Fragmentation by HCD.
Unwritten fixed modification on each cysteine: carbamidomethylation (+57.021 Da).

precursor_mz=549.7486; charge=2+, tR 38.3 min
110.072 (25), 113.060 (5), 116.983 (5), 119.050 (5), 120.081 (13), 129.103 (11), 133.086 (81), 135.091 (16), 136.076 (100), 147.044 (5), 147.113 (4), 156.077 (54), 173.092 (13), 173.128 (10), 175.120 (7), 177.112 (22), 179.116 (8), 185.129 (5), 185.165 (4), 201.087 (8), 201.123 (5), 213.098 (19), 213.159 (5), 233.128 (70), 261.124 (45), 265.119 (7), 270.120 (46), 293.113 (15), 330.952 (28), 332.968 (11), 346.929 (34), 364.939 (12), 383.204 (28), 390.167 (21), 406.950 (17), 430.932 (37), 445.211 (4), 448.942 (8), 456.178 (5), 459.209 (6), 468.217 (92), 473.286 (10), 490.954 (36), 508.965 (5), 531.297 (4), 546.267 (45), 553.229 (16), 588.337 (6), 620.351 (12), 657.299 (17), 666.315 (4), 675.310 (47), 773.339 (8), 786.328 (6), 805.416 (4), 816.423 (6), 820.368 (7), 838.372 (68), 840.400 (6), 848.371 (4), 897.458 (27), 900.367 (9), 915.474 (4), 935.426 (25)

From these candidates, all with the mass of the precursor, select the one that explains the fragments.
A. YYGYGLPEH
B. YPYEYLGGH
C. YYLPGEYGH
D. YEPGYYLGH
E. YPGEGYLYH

Answer: B

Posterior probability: 0.99
Assignments: y(1)+ +H at 156.077, y(2)+ +G at 213.098, y(3)+ +G at 270.120, y(4)+ +L at 383.204, y(5)+ +Y at 546.267, y(6)+ +E at 675.310, y(7)+ +Y at 838.372, y(8)+ +P at 935.426, y(8)++ at 468.217, b(2)+ +YP at 261.124, b(4)+ +YE at 553.229, y(6)-H2O+ at 657.299, y(7)-H2O+ at 820.368, y(8)-H2O++ at 459.209, a(2)+ at 233.128, internal YE-CO at 265.119, internal YE at 293.113, internal PYE at 390.167, internal YEY at 456.178, internal PYEYL at 666.315, H immonium at 110.072, Y immonium at 136.076